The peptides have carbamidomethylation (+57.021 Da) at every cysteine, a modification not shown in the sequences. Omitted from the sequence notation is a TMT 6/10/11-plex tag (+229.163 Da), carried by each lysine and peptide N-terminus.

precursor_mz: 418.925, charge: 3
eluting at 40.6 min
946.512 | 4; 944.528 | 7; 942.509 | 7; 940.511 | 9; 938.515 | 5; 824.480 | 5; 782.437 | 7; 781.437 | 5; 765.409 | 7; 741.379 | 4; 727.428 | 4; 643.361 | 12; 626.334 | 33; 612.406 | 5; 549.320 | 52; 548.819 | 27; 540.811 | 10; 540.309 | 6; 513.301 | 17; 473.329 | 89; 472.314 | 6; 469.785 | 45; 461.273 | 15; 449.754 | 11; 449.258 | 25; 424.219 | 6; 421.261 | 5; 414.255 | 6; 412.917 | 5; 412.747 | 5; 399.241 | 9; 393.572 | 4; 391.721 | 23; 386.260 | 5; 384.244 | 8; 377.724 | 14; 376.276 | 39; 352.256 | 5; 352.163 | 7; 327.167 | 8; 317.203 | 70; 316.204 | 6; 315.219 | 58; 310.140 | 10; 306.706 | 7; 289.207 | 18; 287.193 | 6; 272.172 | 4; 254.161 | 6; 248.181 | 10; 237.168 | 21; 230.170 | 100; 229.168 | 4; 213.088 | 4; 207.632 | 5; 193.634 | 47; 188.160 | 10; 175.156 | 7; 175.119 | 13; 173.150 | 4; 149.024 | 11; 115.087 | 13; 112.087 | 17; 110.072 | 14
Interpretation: SPPDRPK (prob. 0.95)
Modifications: only the fixed ones
Calculated mass: 1253.7498 Da
Intensity explained: 59%
Cleavages seen: 5 of 6
Precursor neutral mass: 1253.753 Da
Matched peaks: 112.09 imm. R-NH3; 213.09 internal-PD; 230.17 tag ion; 237.17 y2++; 254.16 internal-RP; 289.21 a1; 306.71 y3-NH3++; 310.14 internal-PPD; 315.22 y3++; 317.20 b1; 376.28 y1; 386.26 a2; 391.72 b5++; 412.75 y5-NH3++; 412.92 prec-H2O+++; 414.26 b2; 421.26 y5++; 461.27 y6-NH3++; 469.79 y6++; 473.33 y2; 612.41 y3-NH3; 626.33 b4; 727.43 y4-NH3; 765.41 b5-NH3; 782.44 b5; 824.48 y5-NH3

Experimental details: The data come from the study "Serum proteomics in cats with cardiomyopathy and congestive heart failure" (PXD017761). Sample organism: Felis catus. The study looks for serum protein biomarkers of feline primary cardiomyopathy with congestive heart failure. Serum from cats with cardiomyopathy and congestive heart failure, cats with asymptomatic cardiomyopathy and healthy cats was compared by TMT-based quantitative proteomics. Each run is a TMT sixplex pool of five samples plus a pooled internal standard. Sample conditions: material: serum. Digestion of the proteins employed trypsin. The instrument in this experiment was Q Exactive.